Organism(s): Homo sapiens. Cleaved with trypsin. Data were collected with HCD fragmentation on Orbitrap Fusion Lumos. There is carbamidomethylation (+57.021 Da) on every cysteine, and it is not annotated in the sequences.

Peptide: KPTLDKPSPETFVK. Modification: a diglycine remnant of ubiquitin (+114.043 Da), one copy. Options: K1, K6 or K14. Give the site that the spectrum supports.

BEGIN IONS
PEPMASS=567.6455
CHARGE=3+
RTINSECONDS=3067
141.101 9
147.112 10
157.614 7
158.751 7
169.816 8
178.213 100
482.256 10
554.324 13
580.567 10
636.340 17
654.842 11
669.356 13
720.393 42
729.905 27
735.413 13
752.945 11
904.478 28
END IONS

Modified at K1: K(+114.04)PTLDKPSPETFVK. The fragment evidence, b4+ at 554.324 and b5+ at 669.356, agrees with K1 but not with K6. b4+ at 554.324, y6+ at 720.393 and y8+ at 904.478 can be explained by K1 but not by K14.

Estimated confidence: very high
Fragment assignments: {"147.112": "y1+", "720.393": "y6+", "904.478": "y8+", "554.324": "b4+", "669.356": "b5+", "654.842": "b11++"}